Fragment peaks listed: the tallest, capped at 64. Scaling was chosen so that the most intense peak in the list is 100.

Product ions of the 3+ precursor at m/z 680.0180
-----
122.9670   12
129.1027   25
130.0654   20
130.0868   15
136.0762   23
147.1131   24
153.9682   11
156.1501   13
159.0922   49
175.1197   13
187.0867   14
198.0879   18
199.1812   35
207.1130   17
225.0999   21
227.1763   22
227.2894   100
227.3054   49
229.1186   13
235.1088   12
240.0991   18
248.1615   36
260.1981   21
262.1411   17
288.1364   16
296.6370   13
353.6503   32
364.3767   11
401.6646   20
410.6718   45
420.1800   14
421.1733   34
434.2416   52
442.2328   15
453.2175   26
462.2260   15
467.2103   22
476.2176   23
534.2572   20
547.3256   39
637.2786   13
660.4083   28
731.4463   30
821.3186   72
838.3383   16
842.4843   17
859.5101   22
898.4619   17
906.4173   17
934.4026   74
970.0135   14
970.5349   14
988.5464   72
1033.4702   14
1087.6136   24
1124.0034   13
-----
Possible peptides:
* QNEAGHSNLVEQAILWTK: 99%
Elemental formula: C89H140N26O29
Monoisotopic mass: 2037.0280 Da
Precursor mass error: +2.1 ppm
Share of listed intensity explained: 62%
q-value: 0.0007
Order taken from the database: Q1-N2, E3-H6, S7-N8
Annotation: 934.4026 is b(9)-NH3 | 821.3186 is b(8)-NH3 | 988.5464 is y(8) | 434.2416 is y(3) | 159.0922 is imm. W | 410.6718 is b(8)-H2O++ | 547.3256 is y(4) | 248.1615 is y(2) | 199.1812 is internal IL-CO | 353.6503 is b(7)-H2O++ | 731.4463 is y(6) | 660.4083 is y(5) | 129.1027 is y(1)-H2O | 1087.6136 is y(9) | 147.1131 is y(1) | 476.2176 is b(9)++ | 467.2103 is b(9)-H2O++ | 859.5101 is y(7) | 227.1763 is internal IL | 225.0999 is b(2)-H2O | 842.4843 is y(7)-NH3 | 898.4619 is y(16)++ | 838.3383 is b(8) | 288.1364 is internal WT | 442.2328 is internal EQAI | 130.0868 is y(1)-NH3 | 970.5349 is y(8)-H2O | 1033.4702 is b(10)-NH3 | 229.1186 is internal VE | 637.2786 is b(6)

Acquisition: organism=Arabidopsis thaliana. Experimental condition: strain: Col-0; material: seedlings, 7-day-old; extract: streptavidin pull-down of biotinylated proteins, on-bead trypsin digest. The enzyme used for digestion was trypsin. MS2 spectra: HCD, acquired on Orbitrap Exploris 480.